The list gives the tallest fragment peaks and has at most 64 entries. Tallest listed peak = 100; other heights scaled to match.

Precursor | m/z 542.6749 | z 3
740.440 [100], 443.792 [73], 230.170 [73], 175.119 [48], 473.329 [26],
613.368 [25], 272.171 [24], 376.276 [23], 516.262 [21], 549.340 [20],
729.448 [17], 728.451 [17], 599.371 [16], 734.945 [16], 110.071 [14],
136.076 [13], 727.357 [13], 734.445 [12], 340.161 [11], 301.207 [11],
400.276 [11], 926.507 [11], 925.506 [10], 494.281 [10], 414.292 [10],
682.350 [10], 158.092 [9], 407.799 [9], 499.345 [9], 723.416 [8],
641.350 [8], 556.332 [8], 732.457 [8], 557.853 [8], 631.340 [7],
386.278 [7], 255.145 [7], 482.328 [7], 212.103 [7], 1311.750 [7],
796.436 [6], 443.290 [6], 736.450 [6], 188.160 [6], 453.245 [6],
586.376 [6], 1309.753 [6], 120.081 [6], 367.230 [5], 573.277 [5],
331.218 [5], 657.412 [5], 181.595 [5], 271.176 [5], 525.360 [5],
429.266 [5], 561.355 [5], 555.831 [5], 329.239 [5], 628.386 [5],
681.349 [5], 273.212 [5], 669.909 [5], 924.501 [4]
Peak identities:
y1 175.119
y6 740.440
b1 301.207
b2 414.292
b3^2+ 386.278
b4^2+ 443.792
b6^2+ 549.340
b7^2+ 613.368
b8^2+ 669.909
y1-NH3 158.092
y2-NH3 271.176
y6-NH3 723.416
a1 273.212
internal PNQ 340.161
internal PNQL 453.245
internal LK[TMT6plex]D 586.376
tag ion 230.170
Likeliest peptide: [TMT6plex]-ALK[TMT6plex]DPNQLIR 99%
Elemental formula: C67[13C]8H130N18[15N]2O19
Monoisotopic mass: 1625.0030 Da
Explained intensity: 49%
Order taken from the database: P5-N6

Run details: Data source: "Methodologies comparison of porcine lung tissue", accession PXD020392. Organism(s): Sus scrofa domesticus. Sample details: material: lung tissue; tmt mix: control and hydrogen sulfide inhalation lung samples; fraction: fraction 4. Proteolysis: trypsin. Instrument and fragmentation method: Orbitrap Fusion Lumos, HCD.